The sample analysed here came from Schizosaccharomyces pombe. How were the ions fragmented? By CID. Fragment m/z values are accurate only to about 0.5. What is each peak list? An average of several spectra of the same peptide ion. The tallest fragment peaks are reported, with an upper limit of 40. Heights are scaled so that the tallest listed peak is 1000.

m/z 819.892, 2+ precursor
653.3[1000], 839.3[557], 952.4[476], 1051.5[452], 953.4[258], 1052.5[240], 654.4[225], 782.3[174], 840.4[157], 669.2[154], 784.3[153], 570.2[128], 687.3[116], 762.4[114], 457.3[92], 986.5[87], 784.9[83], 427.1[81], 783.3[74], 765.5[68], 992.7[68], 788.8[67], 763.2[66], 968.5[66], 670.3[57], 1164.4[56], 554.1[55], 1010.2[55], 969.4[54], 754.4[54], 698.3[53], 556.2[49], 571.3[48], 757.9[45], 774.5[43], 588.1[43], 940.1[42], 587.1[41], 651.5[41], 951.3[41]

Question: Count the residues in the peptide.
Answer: 13 residues long.

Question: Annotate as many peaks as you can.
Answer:
427.1	y3+ +HDR
556.2	y4+ +E
653.3	y5+ +P
839.3	y6+ +W
952.4	y7+ +L
1051.5	y8+ +V
762.4	y12++
588.1	b5+
687.3	b6+ +V
986.5	b8+ +LW
570.2	b5-H2O+
669.2	b6-H2O+
782.3	b7-H2O+
968.5	b8-H2O+
571.3	b5-H2O+ isotope
654.4	y5+ isotope
783.3	b7-H2O+ isotope
840.4	y6+ isotope
953.4	y7+ isotope
1052.5	y8+ isotope

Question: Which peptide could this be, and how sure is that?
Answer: DEETIVLWPEHDR (confidence 99%)

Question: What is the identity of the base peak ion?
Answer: The peak at m/z 653.3 is the ion y5+, which here means the last 5 residues (PEHDR), charge 1+.

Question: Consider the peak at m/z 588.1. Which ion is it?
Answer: m/z 588.1 = b5+; the first 5 residues (DEETI), charge 1+.